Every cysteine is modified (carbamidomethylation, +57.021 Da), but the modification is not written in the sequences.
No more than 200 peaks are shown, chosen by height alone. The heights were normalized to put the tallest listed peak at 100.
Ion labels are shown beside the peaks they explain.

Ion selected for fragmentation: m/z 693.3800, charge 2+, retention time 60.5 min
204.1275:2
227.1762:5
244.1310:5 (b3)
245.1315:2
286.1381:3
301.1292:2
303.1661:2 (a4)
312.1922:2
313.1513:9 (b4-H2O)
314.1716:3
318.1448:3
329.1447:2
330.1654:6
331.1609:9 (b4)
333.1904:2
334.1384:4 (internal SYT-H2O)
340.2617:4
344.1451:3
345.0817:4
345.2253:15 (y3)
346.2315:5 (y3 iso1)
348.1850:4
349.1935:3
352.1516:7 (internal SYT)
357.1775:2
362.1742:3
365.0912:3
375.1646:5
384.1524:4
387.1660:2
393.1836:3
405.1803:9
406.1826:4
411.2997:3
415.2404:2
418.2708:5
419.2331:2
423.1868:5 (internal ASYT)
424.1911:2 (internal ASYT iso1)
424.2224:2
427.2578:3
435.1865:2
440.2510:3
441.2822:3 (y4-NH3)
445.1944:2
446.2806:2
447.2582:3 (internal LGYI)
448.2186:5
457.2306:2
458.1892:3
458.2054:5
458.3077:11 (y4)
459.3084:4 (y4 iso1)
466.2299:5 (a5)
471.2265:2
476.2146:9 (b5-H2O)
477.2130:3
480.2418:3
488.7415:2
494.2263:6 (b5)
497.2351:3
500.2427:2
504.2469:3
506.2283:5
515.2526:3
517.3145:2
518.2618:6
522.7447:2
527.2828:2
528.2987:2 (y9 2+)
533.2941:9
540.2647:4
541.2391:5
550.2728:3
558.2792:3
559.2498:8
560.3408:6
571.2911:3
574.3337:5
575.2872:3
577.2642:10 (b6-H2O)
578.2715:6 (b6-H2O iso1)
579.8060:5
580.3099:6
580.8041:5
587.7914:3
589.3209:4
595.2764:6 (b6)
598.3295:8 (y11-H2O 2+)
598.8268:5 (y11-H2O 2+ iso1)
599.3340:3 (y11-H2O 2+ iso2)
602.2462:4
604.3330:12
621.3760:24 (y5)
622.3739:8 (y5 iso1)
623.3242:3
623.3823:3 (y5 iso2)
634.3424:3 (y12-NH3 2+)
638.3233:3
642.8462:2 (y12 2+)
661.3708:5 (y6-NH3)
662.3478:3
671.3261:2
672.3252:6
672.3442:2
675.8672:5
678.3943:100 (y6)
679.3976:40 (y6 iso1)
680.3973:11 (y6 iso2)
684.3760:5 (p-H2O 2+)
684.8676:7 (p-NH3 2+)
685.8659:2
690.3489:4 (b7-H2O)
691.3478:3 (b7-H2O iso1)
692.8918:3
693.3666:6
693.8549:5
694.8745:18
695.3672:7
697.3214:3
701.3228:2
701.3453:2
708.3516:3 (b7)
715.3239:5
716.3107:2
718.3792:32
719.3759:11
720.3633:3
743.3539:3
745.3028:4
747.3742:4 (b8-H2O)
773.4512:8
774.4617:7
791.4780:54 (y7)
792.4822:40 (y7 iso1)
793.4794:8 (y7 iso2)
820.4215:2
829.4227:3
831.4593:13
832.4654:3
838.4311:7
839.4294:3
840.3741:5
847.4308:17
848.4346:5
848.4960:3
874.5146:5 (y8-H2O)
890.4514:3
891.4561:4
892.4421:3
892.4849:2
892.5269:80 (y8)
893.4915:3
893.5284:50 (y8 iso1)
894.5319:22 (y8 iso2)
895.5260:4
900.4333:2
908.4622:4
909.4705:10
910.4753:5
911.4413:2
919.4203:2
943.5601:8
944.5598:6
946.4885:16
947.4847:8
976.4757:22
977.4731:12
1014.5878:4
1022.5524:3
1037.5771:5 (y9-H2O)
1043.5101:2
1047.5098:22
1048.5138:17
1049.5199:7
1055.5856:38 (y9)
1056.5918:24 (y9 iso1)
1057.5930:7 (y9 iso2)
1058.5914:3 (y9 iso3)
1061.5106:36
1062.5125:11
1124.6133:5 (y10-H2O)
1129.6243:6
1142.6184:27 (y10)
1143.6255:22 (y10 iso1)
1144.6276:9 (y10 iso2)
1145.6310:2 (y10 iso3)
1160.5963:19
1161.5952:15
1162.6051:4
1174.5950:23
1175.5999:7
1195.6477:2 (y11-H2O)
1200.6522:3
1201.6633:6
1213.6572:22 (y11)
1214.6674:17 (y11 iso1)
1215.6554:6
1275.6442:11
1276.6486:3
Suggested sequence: TAASYTLGYIGIR [confident]
Modifications: none
Elemental formula: C63H100N16O19
Theoretical neutral mass: 1384.7351 Da
Error: +7.5 ppm
Matched intensity: 51%
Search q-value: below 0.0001

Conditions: Sampled organism(s): Adineta vaga. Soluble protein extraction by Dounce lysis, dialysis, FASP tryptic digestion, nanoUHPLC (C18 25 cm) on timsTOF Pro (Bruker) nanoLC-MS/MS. Conditions of this sample: material: whole animal soluble protein extract. The proteins were cleaved with trypsin. Spectrometer: timsTOF Pro.